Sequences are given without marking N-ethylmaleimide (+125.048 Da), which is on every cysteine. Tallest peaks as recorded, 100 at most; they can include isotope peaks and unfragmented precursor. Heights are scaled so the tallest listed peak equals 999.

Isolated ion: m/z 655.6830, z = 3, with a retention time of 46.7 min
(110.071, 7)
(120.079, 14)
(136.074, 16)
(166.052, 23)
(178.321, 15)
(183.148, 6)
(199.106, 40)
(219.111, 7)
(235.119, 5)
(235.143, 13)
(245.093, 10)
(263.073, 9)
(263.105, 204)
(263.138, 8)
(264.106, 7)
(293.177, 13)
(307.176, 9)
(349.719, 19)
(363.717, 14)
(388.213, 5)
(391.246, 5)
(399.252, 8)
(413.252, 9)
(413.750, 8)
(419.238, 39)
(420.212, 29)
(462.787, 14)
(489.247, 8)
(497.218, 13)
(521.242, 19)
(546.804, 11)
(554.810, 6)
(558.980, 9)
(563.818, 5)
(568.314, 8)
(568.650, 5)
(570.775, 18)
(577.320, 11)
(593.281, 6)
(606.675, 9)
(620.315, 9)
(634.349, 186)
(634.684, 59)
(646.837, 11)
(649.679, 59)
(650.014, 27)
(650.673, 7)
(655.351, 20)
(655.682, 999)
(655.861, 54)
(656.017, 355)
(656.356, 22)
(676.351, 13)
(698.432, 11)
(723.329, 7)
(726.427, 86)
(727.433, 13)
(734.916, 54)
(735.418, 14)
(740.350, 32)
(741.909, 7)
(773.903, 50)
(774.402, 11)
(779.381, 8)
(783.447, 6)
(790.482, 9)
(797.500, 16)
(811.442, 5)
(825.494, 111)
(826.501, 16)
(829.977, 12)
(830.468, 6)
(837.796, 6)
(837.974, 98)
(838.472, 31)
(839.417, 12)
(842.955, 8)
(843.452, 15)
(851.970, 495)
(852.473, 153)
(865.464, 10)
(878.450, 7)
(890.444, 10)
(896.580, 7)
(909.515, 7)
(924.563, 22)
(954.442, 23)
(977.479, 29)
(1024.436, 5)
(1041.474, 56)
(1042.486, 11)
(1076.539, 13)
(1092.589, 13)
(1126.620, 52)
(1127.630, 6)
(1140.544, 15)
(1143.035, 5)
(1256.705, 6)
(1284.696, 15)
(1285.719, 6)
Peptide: YVRPPIVVSDVSRPHPM[+15.9949] - high, 99%
Modified residues: oxidation on M17 | Chemical formula: C88H141N25O24S | Theoretical neutral mass: 1964.0302 Da | Error: -1.5 ppm | Matched intensity: 87% | Neutral mass: 1964.027 Da | Termini: one end was not made by the enzyme | Residues the ladder does not order: Y1-V2, S12-R13
Interpreted peaks: imm. H 110.071 | imm. Y 136.074 | y(1) 166.052 | y(2)-CH4SO 199.106 | int(PH) 235.119 | a(2) 235.143 | y(2)-H2O 245.093 | y(2) 263.105 | b(2) 263.138 | y(2) 13C 264.106 | b(5) 2+ 307.176 | b(6) 2+ 363.717 | y(7)-CH4SO 2+ 388.213 | a(3) 391.246 | b(7) 2+ 413.252 | b(7) 2+ 13C 413.750 | b(3) 419.238 | y(7) 2+ 420.212 | b(8) 2+ 462.787 | y(4) 497.218 | y(9) 2+ 521.242 | b(10)-H2O 2+ 554.810 | b(10) 2+ 563.818 | y(10) 2+ 570.775 | y(11) 2+ 620.315 | precursor-CH4SO 3+ 634.349 | precursor-CH4SO 3+ 13C 634.684 | precursor-H2O 3+ 649.679 | precursor-H2O 3+ 13C 650.014 | precursor 3+ 655.682 | precursor 3+ 13C 656.017 | precursor 3+ 13C2 656.356 | y(6)-CH4SO 676.351 | a(6) 698.432 | b(6) 726.427 | b(6) 13C 727.433 | b(13) 2+ 734.916 | b(13) 2+ 13C 735.418 | y(6) 740.350 | y(14)-CH4SO 2+ 741.909 | y(14) 2+ 773.903 | y(14) 2+ 13C 774.402 | b(14) 2+ 783.447 | a(7) 797.500 | b(7) 825.494 | b(7) 13C 826.501 | y(7) 839.417 | b(15)-NH3 2+ 843.452 | b(15) 2+ 851.970 | b(15) 2+ 13C 852.473 | y(8)-CH4SO 890.444 | b(8) 924.563 | y(8) 954.442 | y(9)-CH4SO 977.479 | y(9) 1041.474 | y(9) 13C 1042.486 | y(10)-CH4SO 1076.539 | b(10) 1126.620 | b(10) 13C 1127.630 | y(10) 1140.544

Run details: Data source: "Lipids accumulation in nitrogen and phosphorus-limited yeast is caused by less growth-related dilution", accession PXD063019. Species listed for the study: Yarrowia lipolytica and Rhodotorula toruloides. Enzyme used for proteolysis: trypsin. Frag. method: HCD.